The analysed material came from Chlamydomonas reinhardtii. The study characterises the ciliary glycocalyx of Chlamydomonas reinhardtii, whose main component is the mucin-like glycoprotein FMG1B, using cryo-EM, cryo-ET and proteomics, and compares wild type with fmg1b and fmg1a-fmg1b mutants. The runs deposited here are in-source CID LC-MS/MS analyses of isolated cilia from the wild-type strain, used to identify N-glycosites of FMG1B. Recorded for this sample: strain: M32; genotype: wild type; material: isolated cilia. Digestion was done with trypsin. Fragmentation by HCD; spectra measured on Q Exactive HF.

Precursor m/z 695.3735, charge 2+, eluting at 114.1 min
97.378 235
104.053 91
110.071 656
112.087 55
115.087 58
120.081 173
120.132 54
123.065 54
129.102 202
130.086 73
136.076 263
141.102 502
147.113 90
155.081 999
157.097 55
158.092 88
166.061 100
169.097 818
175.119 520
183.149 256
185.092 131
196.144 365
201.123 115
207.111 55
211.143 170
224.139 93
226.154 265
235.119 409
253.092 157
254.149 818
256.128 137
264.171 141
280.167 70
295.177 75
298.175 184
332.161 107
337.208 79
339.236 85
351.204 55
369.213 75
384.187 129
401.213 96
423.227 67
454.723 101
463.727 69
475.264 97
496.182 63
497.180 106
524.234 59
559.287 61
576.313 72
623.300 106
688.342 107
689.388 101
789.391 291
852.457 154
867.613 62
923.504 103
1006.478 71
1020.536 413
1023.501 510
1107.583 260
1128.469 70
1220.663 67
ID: PGVIPHTGMVPER
Assignment confidence: 99%
Other possibilities: none
Modified residues: none
Elemental formula: C61H100N18O17S
Mass error: +6.5 ppm
Share of listed intensity explained: 40%
Source protein: Uncharacterized protein (CHLRE_02g091900v5, A0A2K3E1D8)
Observed mass: 1388.732 Da
Peptide ends: one end was not made by the enzyme
Order not fixed by the main ion series: P1-G2, G8-V10, P11-E12
Marked peaks:
m/z 175.12: y(1)
m/z 401.21: y(3)
m/z 688.34: y(6)
m/z 789.39: y(7)
m/z 463.73: y(8)++
m/z 1023.50: y(9)
m/z 155.08: b(2)
m/z 254.15: b(3)
m/z 158.09: y(1)-NH3
m/z 384.19: y(3)-NH3
m/z 454.72: y(8)-H2O++
m/z 1006.48: y(9)-NH3
m/z 226.15: a(3)
m/z 104.05: imm(M)
m/z 110.07: imm(H)
m/z 112.09: imm(R-NH3)